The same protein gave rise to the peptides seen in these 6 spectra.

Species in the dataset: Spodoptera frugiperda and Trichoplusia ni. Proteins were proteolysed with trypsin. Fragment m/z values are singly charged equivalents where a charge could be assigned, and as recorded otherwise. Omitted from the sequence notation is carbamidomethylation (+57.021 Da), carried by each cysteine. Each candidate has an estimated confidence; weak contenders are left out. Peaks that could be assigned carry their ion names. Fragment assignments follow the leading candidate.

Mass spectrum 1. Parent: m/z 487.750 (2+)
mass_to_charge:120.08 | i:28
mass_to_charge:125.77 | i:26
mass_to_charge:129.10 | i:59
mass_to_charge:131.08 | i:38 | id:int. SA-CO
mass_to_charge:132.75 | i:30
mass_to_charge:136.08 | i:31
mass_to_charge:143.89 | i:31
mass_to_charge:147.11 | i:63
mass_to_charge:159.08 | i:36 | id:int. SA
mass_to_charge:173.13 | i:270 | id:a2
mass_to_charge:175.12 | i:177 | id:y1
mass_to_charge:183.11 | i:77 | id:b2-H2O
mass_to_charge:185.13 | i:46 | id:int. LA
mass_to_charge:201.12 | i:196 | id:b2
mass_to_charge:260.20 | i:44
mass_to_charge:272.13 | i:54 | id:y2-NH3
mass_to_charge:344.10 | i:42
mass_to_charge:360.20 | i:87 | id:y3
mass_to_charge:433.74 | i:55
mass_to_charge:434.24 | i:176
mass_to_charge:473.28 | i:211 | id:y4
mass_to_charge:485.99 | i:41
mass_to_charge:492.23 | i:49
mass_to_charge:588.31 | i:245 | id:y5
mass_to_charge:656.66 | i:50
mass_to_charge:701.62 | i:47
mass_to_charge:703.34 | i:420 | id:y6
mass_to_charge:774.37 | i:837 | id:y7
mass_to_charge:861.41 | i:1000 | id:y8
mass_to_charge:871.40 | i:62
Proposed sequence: LSADDLANR
Confidence: 99%
Competing matches: nothing close

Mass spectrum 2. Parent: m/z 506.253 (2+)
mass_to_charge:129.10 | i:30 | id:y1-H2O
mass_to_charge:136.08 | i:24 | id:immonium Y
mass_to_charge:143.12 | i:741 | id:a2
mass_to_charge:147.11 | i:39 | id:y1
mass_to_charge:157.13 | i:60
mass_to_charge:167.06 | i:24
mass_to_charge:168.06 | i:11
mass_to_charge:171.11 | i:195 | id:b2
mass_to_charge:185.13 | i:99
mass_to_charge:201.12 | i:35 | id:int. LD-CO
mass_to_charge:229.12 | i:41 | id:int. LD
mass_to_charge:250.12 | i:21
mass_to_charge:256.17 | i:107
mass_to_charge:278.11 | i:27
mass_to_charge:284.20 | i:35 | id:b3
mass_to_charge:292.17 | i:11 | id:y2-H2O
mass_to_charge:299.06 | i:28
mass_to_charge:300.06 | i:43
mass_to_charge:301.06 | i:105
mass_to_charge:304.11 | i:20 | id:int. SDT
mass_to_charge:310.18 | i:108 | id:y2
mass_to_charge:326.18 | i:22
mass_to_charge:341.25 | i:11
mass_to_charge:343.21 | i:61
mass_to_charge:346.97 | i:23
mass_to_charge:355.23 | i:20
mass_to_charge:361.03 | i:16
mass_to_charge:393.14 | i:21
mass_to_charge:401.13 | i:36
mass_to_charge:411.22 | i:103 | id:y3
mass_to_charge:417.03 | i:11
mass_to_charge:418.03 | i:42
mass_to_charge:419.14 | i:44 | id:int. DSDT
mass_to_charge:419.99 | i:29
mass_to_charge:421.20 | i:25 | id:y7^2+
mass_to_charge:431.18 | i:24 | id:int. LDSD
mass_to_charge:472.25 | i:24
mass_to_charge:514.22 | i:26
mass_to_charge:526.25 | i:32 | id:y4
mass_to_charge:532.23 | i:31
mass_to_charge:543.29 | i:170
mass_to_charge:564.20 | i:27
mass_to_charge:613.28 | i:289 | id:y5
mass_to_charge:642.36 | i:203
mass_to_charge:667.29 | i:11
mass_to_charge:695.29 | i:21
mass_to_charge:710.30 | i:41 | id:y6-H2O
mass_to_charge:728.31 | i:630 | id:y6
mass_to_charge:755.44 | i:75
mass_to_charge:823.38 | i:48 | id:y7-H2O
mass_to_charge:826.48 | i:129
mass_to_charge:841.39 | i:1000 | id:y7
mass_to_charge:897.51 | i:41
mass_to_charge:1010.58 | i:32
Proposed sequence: GILDSDTYK
Confidence: 99%
Competing matches: nothing close

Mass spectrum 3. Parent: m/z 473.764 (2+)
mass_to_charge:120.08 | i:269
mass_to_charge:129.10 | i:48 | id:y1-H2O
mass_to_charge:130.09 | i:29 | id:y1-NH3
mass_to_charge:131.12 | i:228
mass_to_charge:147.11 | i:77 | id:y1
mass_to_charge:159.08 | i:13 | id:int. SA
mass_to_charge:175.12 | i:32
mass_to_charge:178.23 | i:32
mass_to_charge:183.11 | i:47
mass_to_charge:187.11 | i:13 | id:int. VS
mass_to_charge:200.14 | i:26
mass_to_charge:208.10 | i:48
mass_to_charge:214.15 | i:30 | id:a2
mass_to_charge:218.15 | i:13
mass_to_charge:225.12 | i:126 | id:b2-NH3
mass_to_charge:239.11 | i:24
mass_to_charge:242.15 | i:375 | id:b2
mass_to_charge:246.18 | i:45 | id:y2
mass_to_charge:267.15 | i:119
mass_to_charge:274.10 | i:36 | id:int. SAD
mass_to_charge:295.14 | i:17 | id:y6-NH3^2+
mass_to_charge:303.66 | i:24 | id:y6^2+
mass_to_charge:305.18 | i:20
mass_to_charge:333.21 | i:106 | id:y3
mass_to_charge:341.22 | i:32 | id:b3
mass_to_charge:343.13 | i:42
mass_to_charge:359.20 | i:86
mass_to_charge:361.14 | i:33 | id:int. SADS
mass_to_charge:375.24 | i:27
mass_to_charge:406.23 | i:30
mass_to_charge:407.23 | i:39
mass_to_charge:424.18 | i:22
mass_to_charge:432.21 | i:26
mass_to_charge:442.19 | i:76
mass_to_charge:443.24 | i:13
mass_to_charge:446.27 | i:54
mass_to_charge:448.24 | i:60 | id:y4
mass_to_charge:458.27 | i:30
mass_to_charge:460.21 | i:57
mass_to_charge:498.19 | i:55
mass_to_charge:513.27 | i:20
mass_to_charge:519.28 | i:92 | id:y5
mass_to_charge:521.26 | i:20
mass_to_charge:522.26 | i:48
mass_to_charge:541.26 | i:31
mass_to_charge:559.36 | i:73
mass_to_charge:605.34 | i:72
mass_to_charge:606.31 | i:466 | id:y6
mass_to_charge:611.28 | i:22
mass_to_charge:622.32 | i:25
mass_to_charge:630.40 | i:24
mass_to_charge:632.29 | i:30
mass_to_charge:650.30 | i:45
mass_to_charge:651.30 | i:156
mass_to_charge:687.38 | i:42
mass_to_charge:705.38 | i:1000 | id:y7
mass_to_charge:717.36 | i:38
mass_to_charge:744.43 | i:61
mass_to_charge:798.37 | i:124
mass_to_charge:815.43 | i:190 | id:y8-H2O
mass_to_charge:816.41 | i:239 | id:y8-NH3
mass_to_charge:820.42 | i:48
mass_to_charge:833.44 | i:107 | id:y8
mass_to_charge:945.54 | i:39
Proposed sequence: LQVSADSVK
Confidence: 99%
Competing matches: nothing close

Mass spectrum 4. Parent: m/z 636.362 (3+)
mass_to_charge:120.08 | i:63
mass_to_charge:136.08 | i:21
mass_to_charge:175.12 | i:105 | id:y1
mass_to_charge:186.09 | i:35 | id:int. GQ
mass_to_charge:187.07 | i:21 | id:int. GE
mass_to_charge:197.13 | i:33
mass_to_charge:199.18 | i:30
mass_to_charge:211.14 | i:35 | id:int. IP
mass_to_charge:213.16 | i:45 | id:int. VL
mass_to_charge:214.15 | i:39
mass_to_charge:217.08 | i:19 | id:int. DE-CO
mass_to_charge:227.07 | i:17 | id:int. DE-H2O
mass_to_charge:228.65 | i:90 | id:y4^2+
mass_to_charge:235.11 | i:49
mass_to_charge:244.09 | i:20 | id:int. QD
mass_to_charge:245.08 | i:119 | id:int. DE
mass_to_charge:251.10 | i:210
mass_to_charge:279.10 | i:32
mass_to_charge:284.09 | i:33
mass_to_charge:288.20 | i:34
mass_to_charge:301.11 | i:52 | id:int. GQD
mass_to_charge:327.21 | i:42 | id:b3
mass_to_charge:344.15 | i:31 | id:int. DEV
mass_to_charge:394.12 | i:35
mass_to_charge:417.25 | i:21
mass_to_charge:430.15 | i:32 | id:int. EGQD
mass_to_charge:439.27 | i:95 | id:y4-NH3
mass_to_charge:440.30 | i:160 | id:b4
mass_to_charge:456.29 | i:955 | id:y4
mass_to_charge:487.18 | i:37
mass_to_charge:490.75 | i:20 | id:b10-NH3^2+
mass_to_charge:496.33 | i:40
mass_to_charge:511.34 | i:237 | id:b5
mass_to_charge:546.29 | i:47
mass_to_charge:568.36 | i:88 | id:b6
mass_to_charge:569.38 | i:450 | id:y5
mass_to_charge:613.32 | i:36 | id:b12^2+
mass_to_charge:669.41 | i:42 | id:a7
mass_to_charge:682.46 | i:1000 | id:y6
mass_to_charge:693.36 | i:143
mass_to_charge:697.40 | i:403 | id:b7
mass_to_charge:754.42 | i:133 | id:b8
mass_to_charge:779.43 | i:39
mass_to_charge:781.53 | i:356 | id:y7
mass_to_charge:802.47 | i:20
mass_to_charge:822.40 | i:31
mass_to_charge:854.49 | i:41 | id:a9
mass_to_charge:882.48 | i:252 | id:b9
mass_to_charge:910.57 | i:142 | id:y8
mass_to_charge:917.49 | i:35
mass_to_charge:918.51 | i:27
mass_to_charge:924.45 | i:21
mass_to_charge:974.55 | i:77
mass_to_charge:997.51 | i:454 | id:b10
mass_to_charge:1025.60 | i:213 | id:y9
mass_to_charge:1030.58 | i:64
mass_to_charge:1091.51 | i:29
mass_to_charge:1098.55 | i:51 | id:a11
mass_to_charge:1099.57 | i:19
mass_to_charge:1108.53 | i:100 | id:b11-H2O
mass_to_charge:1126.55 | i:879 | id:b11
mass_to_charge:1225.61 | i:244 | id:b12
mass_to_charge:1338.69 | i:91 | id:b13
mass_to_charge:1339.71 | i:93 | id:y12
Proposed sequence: RGILAGEGQDEVLIPLAR
Confidence: 99%
Competing matches: nothing close

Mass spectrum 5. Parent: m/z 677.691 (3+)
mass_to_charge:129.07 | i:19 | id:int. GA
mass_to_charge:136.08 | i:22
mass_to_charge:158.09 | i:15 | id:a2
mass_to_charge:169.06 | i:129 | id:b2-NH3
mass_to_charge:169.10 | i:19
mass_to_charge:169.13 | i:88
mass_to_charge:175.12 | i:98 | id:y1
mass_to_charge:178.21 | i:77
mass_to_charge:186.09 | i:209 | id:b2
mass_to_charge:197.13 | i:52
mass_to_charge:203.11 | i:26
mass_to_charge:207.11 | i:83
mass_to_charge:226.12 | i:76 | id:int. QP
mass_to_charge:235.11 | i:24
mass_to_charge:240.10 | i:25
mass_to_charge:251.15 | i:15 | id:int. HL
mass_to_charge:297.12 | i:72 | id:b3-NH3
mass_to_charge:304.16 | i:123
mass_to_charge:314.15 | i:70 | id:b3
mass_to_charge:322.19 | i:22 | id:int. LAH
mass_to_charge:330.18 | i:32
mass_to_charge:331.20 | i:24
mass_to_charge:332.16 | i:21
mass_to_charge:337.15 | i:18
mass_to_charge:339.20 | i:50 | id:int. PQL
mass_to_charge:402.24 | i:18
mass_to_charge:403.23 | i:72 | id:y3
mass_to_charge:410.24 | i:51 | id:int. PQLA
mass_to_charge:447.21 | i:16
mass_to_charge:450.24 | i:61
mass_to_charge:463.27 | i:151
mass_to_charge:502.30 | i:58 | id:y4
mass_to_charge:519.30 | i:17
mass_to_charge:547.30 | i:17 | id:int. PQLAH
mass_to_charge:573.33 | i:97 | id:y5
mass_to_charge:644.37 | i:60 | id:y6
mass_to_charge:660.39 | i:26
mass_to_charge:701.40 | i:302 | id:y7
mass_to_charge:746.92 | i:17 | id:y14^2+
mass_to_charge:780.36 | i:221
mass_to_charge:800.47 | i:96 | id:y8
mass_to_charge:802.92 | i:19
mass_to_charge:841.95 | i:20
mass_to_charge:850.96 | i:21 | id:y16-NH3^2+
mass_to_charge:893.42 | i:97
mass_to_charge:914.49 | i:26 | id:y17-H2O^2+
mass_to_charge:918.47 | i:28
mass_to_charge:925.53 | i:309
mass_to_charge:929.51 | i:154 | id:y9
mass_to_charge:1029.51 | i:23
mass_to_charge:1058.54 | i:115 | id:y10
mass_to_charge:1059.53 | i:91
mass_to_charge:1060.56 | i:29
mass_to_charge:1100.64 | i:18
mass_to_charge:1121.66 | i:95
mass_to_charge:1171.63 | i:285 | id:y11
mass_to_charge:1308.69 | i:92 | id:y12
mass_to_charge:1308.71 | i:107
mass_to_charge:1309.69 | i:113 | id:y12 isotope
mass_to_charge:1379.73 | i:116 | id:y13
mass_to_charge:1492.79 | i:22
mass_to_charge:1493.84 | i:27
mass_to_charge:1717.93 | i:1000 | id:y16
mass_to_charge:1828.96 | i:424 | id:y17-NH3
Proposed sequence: GQQPQLAHLEEVGAAVLDR
Confidence: 99%
Competing matches: nothing close

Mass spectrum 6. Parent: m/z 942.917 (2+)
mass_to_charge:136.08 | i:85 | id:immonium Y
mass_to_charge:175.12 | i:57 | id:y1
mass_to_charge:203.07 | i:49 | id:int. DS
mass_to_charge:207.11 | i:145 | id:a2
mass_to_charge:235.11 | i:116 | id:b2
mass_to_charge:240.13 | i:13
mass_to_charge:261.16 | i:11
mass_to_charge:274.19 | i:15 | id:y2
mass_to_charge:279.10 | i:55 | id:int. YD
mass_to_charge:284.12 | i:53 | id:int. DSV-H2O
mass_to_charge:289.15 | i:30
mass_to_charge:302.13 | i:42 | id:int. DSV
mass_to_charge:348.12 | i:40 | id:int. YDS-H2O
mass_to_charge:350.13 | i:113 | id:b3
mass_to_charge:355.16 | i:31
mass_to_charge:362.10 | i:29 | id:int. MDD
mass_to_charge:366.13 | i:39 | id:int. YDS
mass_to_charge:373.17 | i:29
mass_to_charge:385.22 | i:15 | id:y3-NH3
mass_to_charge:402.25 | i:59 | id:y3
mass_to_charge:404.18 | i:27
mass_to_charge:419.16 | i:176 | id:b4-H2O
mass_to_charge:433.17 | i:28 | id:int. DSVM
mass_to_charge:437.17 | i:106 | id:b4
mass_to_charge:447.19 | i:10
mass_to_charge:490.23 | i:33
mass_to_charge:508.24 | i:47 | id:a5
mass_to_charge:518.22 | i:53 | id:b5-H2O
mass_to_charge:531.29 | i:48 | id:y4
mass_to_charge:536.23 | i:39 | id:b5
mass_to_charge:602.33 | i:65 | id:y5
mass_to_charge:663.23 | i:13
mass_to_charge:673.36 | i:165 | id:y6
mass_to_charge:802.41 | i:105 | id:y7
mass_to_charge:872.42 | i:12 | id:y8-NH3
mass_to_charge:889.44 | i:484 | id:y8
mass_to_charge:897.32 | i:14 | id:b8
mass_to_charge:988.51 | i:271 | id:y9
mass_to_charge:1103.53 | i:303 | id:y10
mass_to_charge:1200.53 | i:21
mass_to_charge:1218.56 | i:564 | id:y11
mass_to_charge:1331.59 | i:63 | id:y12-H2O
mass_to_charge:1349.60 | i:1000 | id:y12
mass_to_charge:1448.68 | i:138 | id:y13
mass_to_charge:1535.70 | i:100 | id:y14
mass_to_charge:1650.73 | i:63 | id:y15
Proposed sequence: AYDSVMDDVSEAAEQVR
Confidence: 99%
Competing matches: nothing close

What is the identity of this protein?
Uncharacterized protein LOC113494126 isoform X1 (LOC113494126, A0A7E5VIJ3, Trichoplusia ni).